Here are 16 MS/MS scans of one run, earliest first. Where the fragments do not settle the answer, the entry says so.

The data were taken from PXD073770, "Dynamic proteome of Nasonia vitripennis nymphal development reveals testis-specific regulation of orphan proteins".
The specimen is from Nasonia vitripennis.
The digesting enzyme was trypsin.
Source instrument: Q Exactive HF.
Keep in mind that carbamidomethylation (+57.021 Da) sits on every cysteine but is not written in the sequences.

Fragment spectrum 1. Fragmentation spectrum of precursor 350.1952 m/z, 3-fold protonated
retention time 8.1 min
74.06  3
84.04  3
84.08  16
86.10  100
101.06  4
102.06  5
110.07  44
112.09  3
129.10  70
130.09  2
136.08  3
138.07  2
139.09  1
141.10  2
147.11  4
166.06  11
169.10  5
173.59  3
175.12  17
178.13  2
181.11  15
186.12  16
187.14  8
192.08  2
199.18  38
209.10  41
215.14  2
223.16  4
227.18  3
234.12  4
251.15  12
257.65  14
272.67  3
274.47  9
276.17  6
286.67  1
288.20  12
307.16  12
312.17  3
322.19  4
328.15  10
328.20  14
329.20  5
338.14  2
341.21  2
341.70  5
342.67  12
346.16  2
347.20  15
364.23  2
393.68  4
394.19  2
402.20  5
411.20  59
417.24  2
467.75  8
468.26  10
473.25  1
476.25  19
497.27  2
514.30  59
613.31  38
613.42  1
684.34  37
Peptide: LIHAHEATR selected as M+1, probability 99%
Matched peaks:
- 86.10: imm(L/I)
- 411.20: y_7^2
- 110.07: imm(H)
- 209.10: int. HA
- 199.18: a_2
- 613.31: y_5
- 684.34: y_6
- 476.25: y_4
- 175.12: y_1
- 347.20: y_3
- 181.11: int. HA-CO
- 251.15: int. IH
- 307.16: y_5^2
- 342.67: y_6^2
- 274.47: y_7^3
- 467.75: y_8^2
- 276.17: y_2
- 329.20: y_3-H2O
- 102.06: imm(E)
- 402.20: y_7-H2O^2
- 322.19: int. IHA
- 223.16: int. IH-CO
- 112.09: imm(R-NH3)
- 227.18: b_2
- 74.06: imm(T)
- 312.17: y_8^3
- 84.04: imm(E-H2O)
- 346.16: int. HAH
- 338.14: int. AHE
- 364.23: b_3
- 286.67: b_5^2

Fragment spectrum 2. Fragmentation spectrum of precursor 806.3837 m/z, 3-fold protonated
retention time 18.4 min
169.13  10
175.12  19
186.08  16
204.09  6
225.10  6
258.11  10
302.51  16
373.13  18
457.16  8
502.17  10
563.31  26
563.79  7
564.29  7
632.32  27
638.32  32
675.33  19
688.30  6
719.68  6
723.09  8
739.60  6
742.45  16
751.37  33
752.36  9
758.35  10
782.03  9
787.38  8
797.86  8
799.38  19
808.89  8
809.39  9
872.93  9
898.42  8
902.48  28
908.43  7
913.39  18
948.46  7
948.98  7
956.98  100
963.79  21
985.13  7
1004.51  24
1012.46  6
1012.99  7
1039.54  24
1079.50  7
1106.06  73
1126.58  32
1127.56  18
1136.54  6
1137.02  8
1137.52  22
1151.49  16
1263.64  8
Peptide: AADDEPAKDTHHSHCQNLVLR selected as M+3, probability 99%
Matched peaks:
- 956.98: y_16^2
- 751.37: y_12^2
- 1126.58: y_9
- 902.48: y_7
- 632.32: y_10^2
- 1039.54: y_8
- 175.12: y_1
- 799.38: prec-H2O^3
- 373.13: b_4
- 913.39: b_9
- 1151.49: b_11
- 742.45: y_6
- 258.11: b_3
- 502.17: b_5
- 872.93: y_14^2
- 809.39: y_13^2 isotope
- 1263.64: y_10
- 808.89: y_13^2
- 457.16: int. DDEP
- 1012.99: y_17-NH3^2
- 564.29: y_9^2 isotope
- 563.79: y_9^2
- 948.46: y_16-NH3^2
- 1136.54: y_19^2
- 719.68: y_18^3
- 225.10: int. HS
- 688.30: b_13^2

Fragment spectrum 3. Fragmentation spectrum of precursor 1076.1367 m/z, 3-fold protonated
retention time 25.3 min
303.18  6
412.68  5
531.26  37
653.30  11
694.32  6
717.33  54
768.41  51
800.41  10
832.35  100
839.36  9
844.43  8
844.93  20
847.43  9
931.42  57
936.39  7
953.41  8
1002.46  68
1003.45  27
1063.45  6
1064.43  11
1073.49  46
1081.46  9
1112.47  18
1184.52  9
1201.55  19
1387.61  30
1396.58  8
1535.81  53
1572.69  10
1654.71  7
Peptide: GPGGQQQGENGAGSGNEGAGQGEQAAVDGEGGNQR selected as M+1, probability 90%
Matched peaks:
- 832.35: y_8
- 1002.46: y_10
- 931.42: y_9
- 717.33: y_7
- 1073.49: y_11
- 531.26: y_5
- 1387.61: y_14
- 1201.55: y_12
- 653.30: b_7
- 1064.43: b_12-NH3
- 1572.69: y_16
- 1081.46: b_12
- 839.36: b_9
- 1184.52: y_12-NH3
- 953.41: b_10
- 1396.58: b_16
- 936.39: b_10-NH3
- 1063.45: b_12-H2O
- 303.18: y_2
- 694.32: y_14^2

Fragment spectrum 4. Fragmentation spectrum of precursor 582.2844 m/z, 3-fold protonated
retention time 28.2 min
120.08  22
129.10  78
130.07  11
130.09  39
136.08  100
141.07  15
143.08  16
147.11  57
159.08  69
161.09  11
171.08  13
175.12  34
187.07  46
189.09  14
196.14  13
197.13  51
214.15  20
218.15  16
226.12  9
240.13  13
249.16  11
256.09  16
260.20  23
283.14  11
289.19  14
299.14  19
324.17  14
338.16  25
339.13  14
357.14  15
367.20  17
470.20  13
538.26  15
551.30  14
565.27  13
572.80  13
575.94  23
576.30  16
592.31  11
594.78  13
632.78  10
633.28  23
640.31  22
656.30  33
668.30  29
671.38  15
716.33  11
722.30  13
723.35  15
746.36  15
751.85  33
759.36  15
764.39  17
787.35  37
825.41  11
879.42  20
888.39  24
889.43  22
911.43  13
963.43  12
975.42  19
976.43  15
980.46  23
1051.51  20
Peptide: QLANEHATDSTNAMIK selected as M+1, probability 99%
Matched peaks:
- 129.10: y_1-H2O
- 147.11: y_1
- 130.09: y_1-NH3
- 751.85: y_14^2
- 668.30: b_13-H2O^2
- 338.16: b_6-H2O^2
- 980.46: y_9
- 633.28: b_12-NH3^2
- 260.20: y_2
- 575.94: prec-H2O^3
- 214.15: a_2
- 1051.51: y_10
- 879.42: y_8
- 764.39: y_7
- 746.36: b_7-H2O
- 538.26: b_5-H2O
- 594.78: y_11^2
- 716.33: y_13^2
- 632.78: b_12-H2O^2

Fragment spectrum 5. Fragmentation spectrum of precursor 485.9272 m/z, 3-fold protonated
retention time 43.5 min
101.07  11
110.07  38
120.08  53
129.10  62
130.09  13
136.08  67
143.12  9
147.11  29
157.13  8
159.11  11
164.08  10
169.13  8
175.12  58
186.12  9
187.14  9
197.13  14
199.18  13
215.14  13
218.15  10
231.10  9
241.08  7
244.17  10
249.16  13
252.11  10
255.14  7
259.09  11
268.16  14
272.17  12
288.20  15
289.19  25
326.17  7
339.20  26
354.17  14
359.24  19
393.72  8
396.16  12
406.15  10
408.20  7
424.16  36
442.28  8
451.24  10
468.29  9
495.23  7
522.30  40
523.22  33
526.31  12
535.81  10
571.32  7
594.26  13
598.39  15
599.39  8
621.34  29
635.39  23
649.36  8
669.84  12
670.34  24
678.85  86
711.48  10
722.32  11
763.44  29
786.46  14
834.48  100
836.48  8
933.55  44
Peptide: VN[Deamidated]GGGHVAQIYAIR, probability 99%
Matched peaks:
- 834.48: y_7
- 678.85: y_13^2
- 136.08: imm(Y)
- 175.12: y_1
- 933.55: y_8
- 522.30: y_4
- 110.07: imm(H)
- 523.22: b_6
- 621.34: y_12^2
- 763.44: y_6
- 670.34: y_13-NH3^2
- 635.39: y_5
- 359.24: y_3
- 288.20: y_2
- 101.07: imm(Q)
- 535.81: y_9^2
- 252.11: int. GGH
- 495.23: a_6

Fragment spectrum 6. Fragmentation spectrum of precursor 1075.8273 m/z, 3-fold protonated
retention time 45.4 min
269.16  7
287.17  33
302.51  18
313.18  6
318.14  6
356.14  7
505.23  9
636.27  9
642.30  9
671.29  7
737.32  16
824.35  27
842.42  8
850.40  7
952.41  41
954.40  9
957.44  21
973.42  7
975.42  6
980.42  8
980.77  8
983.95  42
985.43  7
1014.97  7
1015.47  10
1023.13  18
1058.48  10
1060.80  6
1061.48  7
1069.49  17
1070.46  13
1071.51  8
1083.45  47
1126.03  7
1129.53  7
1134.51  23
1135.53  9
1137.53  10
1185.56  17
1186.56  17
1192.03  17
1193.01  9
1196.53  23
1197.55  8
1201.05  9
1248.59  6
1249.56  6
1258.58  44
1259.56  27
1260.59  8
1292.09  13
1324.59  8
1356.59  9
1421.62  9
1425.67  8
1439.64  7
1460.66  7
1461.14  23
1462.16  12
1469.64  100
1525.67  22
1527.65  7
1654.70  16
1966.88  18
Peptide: TGKPEESIDTAEPSKESNQLMQSTMSNER selected as M+1, probability 99%
Matched peaks:
- 1469.64: y_26^2
- 1083.45: y_9
- 1258.58: b_12
- 983.95: y_17^2
- 952.41: y_8
- 287.17: b_3
- 824.35: y_7
- 1461.14: b_27^2
- 1196.53: y_10
- 1134.51: y_20^2
- 1525.67: y_13
- 957.44: b_9
- 1966.88: y_17
- 1069.49: prec-H2O^3
- 1192.03: y_21^2
- 737.32: y_6
- 1654.70: y_14
- 1292.09: y_23^2
- 1015.47: b_19^2 isotope
- 1058.48: b_10
- 1356.59: y_24^2
- 636.27: y_5
- 505.23: y_4
- 1201.05: b_22^2
- 642.30: b_6
- 1421.62: y_12-NH3
- 1324.59: y_11
- 842.42: b_8
- 1071.51: b_20^2
- 850.40: b_16^2
- 1014.97: b_19^2
- 671.29: int. PEESID
- 356.14: int. PEE
- 1129.53: b_11
- 1460.66: y_26-H2O^2
- 269.16: b_3-H2O
- 313.18: int. PSK
- 975.42: y_17-NH3^2

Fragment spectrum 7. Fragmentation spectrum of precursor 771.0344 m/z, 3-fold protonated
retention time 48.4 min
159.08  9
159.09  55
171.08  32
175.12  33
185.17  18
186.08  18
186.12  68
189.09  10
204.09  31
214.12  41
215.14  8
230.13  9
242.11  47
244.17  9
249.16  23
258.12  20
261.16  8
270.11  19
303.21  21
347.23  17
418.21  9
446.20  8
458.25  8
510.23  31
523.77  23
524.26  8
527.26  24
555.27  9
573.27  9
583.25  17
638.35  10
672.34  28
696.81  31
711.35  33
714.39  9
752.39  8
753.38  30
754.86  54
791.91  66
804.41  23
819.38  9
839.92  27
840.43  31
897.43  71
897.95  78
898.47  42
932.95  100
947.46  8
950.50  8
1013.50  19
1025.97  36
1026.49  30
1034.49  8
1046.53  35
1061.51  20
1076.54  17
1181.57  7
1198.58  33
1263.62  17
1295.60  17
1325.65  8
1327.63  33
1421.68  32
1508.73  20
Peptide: STAWADAVSPTFEKEEEEKR selected as M+1, probability 99%
Matched peaks:
- 932.95: y_16^2
- 897.43: y_15^2
- 159.09: imm(W)
- 754.86: y_12^2
- 242.11: b_3-H2O
- 175.12: y_1
- 711.35: y_11^2
- 1421.68: y_11
- 171.08: b_2-H2O
- 840.43: y_14^2 isotope
- 672.34: y_5-H2O
- 839.92: y_14^2
- 804.41: y_13^2
- 303.21: y_2
- 1508.73: y_12
- 1061.51: y_18^2
- 1076.54: y_8
- 189.09: b_2
- 418.21: a_4
- 819.38: y_6
- 947.46: y_7
- 446.20: b_4

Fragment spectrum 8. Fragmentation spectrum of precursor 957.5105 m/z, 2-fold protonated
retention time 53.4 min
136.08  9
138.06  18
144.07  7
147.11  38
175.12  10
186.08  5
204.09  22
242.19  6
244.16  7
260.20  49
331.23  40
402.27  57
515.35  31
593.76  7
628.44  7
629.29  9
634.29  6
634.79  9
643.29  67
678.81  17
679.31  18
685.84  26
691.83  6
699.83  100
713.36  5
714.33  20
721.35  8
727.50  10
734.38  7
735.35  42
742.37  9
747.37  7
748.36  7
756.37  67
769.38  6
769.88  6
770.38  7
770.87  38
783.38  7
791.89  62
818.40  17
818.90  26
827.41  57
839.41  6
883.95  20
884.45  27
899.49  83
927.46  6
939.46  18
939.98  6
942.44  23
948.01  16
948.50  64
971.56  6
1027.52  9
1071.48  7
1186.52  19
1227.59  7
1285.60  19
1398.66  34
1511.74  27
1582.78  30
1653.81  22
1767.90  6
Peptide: DGKANNRADEDVIIAALK selected as M+1, probability 98%
Matched peaks:
- 699.83: b_13^2
- 899.49: y_17^2
- 756.37: b_7
- 643.29: b_12^2
- 948.50: prec-NH3^2
- 791.89: b_15^2
- 402.27: y_4
- 827.41: b_8
- 260.20: y_2
- 331.23: y_3
- 147.11: y_1
- 1398.66: b_13
- 515.35: y_5
- 1582.78: b_15
- 1511.74: b_14
- 884.45: b_17^2 isotope
- 818.90: b_16-NH3^2
- 942.44: b_9
- 1653.81: b_16
- 883.95: b_17^2
- 1186.52: b_11
- 818.40: b_16-H2O^2
- 948.01: prec-H2O^2
- 727.50: y_7
- 634.79: b_12-H2O^2 isotope
- 593.76: b_11^2
- 783.38: b_15-NH3^2
- 628.44: y_6
- 747.37: b_14-H2O^2
- 1071.48: b_10
- 634.29: b_12-H2O^2
- 242.19: y_2-H2O

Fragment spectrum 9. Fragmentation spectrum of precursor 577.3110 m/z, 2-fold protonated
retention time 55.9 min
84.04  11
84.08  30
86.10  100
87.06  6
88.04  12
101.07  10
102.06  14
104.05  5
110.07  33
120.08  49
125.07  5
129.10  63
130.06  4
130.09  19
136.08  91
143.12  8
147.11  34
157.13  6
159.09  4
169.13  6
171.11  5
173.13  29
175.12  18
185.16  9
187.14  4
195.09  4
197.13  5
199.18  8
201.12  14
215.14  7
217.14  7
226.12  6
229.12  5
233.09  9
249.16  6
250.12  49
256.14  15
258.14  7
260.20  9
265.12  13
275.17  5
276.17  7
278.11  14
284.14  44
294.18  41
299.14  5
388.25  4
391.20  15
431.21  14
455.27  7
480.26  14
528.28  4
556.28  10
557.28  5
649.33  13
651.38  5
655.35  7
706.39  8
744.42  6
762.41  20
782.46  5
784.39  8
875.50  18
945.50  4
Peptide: NYLLCTLQK selected as M+1, probability 99%
Matched peaks:
- 86.10: imm(L/I)
- 136.08: imm(Y)
- 129.10: y_1-H2O
- 250.12: a_2
- 147.11: y_1
- 84.08: imm(K-NH3)
- 762.41: y_6
- 130.09: y_1-NH3
- 875.50: y_7
- 391.20: b_3
- 278.11: b_2
- 649.33: y_5
- 84.04: imm(Q-NH3)
- 101.07: imm(Q)
- 258.14: y_2-NH3
- 87.06: a_1
- 275.17: y_2
- 388.25: y_3

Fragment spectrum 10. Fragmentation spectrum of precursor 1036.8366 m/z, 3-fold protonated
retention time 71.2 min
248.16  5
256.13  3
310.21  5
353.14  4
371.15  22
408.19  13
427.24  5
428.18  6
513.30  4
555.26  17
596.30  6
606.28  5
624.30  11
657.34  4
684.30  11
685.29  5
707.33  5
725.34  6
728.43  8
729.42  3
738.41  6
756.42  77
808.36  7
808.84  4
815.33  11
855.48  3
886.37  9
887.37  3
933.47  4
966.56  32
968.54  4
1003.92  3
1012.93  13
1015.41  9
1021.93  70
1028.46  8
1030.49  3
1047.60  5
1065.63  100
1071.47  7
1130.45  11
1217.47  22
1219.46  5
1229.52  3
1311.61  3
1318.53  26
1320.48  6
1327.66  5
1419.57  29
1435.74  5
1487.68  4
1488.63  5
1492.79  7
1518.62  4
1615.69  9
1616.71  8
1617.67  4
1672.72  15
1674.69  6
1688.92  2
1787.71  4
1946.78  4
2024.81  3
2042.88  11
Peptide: KAAIESGVPIVPGTDGPVTTSDEAMEFCTK selected as M+1, probability 99%
Matched peaks:
- 1065.63: b_11
- 756.42: b_8
- 1021.93: y_19^2
- 966.56: b_10
- 1419.57: y_12
- 1318.53: y_11
- 1217.47: y_10
- 371.15: int. PGTD
- 555.26: y_4
- 1672.72: y_15
- 408.19: y_3
- 1012.93: y_19-H2O^2
- 2042.88: y_19
- 1130.45: y_9
- 684.30: y_5
- 815.33: y_6
- 1015.41: y_8
- 1615.69: y_14
- 886.37: y_7
- 728.43: a_8
- 808.36: y_14^2
- 1492.79: b_16
- 1071.47: y_20^2
- 738.41: b_8-H2O
- 428.18: int. PGTDG
- 248.16: y_2
- 310.21: int. VPI
- 427.24: b_9^2
- 1787.71: y_16
- 1518.62: y_13
- 513.30: b_5
- 1030.49: prec-H2O^3
- 256.13: int. PGT
- 1688.92: b_18

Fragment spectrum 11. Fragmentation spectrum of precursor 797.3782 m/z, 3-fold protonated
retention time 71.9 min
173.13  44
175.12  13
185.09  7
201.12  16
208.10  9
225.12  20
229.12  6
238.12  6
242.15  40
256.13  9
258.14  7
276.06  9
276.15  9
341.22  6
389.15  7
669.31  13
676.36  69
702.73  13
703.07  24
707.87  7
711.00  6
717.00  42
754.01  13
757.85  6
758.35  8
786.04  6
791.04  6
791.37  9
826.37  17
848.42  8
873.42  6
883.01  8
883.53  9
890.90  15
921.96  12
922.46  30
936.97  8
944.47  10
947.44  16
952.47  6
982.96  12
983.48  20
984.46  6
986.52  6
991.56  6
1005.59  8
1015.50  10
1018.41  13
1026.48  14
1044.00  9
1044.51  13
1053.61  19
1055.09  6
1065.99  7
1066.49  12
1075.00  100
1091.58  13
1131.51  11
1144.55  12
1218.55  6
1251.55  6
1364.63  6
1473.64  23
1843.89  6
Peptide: CDLQKEEDILEAFKYTEEK selected as M+2, probability 90%
Matched peaks:
- 983.48: b_16-H2O^2
- 1018.41: b_8
- 669.31: y_5
- 1144.55: y_9
- 1131.51: b_9
- 944.47: y_7
- 1015.50: y_8
- 276.06: b_2
- 791.37: prec-NH3^3 isotope
- 276.15: y_2
- 258.14: y_2-H2O
- 389.15: b_3
- 791.04: prec-NH3^3

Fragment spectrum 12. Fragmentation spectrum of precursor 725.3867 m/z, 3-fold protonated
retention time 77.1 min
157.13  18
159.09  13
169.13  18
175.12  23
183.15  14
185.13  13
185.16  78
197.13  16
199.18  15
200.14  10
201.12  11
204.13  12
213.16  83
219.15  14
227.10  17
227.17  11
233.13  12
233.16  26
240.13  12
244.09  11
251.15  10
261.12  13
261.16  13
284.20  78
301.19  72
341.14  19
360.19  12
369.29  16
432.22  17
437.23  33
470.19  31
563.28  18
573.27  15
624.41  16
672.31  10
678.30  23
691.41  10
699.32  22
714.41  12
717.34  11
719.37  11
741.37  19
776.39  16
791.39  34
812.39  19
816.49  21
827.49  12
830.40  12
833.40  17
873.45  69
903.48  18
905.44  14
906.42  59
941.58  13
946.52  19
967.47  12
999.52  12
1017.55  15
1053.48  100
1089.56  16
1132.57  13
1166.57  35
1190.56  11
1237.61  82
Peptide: IAPPQAIPPAGCPITPDGLMR selected as M+2, probability 35%
Matched peaks:
- 175.12: y_1
- 741.37: y_14^2
- 157.13: a_2
- 573.27: y_5-H2O
- 185.13: b_2
- 999.52: y_9
- 691.41: b_7

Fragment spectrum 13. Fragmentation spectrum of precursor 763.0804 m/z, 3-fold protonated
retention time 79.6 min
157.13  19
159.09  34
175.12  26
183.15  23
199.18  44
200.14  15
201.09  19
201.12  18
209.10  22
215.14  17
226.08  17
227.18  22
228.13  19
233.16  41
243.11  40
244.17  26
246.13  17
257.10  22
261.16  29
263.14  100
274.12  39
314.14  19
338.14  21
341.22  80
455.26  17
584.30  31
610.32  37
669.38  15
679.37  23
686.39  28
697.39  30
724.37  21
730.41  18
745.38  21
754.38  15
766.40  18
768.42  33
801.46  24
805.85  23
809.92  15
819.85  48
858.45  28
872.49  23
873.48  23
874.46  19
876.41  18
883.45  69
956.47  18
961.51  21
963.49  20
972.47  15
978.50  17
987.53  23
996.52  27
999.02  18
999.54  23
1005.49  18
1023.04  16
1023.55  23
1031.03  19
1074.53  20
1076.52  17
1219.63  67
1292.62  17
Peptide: IFEAAKVPIEWESVDVTPVR selected as M+2, probability 20%; else NQAPSLKETFQEIAGIYHIK, probability 10%
The fragments do not clearly separate these candidates.
Matched peaks for the first candidate:
- 233.16: a_2
- 159.09: imm(W)
- 768.42: y_7-NH3
- 261.16: b_2
- 686.39: y_6
- 175.12: y_1
- 872.49: y_8
- 228.13: y_4-NH3^2
- 455.26: y_4-NH3

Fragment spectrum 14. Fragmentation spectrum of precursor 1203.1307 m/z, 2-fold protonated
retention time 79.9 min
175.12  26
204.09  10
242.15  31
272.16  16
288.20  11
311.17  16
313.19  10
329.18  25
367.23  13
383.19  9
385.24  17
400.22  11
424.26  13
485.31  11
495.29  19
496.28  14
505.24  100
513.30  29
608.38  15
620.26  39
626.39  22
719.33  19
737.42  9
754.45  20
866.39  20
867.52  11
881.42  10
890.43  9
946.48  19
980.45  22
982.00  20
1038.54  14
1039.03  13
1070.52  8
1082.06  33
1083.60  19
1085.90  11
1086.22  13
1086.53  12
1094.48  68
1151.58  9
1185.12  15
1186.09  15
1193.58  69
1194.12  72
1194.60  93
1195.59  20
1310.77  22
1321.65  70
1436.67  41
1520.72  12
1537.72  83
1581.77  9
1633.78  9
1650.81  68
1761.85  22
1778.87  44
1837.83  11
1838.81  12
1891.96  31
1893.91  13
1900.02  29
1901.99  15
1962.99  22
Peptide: LQSLALQLTDKVNNFVDSNER selected as M+1, probability 99%
Matched peaks:
- 505.24: y_4
- 1537.72: y_13
- 1194.12: prec-NH3^2
- 1321.65: y_11
- 1094.48: y_9
- 1650.81: y_14
- 1778.87: y_15
- 1436.67: y_12
- 620.26: y_5
- 1082.06: y_19^2
- 242.15: b_2
- 1891.96: y_16
- 1900.02: b_17
- 513.30: b_5
- 175.12: y_1
- 329.18: b_3
- 1310.77: b_12
- 626.39: b_6
- 1761.85: y_15-NH3
- 1962.99: y_17
- 980.45: y_8
- 754.45: b_7
- 982.00: y_17^2
- 866.39: y_7
- 719.33: y_6
- 1083.60: b_10
- 495.29: b_5-H2O
- 946.48: y_16^2
- 385.24: int. SLAL
- 272.16: int. SLA
- 311.17: b_3-H2O
- 608.38: b_6-H2O
- 1038.54: y_18^2
- 496.28: b_5-NH3
- 424.26: b_4-H2O
- 485.31: a_5
- 400.22: int. QSLA
- 881.42: y_15-NH3^2
- 313.19: int. ALQ
- 1633.78: y_14-NH3
- 737.42: b_7-NH3

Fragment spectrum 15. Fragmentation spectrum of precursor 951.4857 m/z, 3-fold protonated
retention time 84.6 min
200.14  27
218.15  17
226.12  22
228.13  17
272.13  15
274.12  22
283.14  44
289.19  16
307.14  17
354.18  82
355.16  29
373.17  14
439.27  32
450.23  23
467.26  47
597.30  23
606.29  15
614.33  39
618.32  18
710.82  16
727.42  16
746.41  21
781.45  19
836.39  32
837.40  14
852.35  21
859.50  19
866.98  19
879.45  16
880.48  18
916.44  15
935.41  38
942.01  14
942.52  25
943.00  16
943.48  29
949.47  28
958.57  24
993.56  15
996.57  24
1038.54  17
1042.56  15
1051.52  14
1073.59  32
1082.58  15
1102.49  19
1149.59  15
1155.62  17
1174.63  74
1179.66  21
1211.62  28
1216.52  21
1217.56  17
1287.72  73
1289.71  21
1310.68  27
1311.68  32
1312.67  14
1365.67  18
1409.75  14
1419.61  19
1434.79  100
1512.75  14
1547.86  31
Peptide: KDALLLEVNPLAEDINGEYFALDCK selected as M+2, probability 75%
Matched peaks:
- 996.57: b_9
- 226.12: b_2-H2O
- 1216.52: y_10
- 1102.49: y_9
- 307.14: y_2
- 606.29: y_5
- 1149.59: b_21-H2O^2

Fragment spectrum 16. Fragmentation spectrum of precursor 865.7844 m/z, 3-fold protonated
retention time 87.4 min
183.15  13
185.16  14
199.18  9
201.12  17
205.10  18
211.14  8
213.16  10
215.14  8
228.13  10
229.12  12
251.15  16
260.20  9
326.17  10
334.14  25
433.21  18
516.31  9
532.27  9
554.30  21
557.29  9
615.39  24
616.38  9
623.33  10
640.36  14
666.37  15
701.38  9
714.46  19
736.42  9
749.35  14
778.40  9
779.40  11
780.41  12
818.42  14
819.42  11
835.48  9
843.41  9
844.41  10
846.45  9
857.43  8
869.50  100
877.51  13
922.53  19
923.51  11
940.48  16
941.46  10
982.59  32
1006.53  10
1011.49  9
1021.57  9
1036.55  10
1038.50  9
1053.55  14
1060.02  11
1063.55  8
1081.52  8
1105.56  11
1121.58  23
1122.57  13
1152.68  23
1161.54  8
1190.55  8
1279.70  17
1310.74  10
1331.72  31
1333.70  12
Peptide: AKPNSAEELLFDEEVSVLFETVK selected as M+1, probability 90%
Matched peaks:
- 922.53: y_8
- 1279.70: y_11
- 940.48: b_9
- 1053.55: b_10
- 819.42: y_14-NH3^2
- 1060.02: b_19^2
- 623.33: y_5
- 1036.55: b_10-NH3
- 1021.57: y_9
- 736.42: y_6
- 835.48: y_7